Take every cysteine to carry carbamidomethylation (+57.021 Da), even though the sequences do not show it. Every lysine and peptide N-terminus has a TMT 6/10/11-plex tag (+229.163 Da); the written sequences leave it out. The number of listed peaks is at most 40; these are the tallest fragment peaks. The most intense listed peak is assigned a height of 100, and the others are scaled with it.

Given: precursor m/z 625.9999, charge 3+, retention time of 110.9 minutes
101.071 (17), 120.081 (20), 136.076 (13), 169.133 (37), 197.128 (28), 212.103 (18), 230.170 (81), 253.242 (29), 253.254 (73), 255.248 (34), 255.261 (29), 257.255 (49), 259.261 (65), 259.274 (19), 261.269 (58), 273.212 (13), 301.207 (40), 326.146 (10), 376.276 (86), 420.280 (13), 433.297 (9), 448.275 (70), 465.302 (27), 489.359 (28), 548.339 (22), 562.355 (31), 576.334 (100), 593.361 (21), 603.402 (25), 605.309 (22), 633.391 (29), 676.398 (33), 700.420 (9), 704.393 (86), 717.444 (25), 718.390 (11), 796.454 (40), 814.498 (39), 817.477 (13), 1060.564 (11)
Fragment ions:
* 120.081 = imm F
* 136.076 = imm Y
* 230.170 = whole tag
* 376.276 = y1
* 433.297 = y2
* 605.309 = b4
* 718.390 = b5
Call: SSSNLFVSNDYGK - 90%
Mods: only the fixed ones | Chemical formula: C77[13C]8H132N18[15N]2O27 | Mass error: -0.1 ppm | Share of listed intensity explained: 17% | Bond coverage: 4 of 12 | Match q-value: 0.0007 | Organism: Mytilus galloprovincialis

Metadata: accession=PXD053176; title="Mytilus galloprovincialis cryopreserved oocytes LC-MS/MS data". Sample species: Mytilus galloprovincialis. Sample conditions: material: oocytes; multiplexed conditions: seawater control, DMSO 1.5 M, ethylene glycol 1.5 M, each cryoprotectant with flash freezing or monitored slow freezing; fraction: 5. Protease: trypsin. MS instrument: LTQ Orbitrap Elite.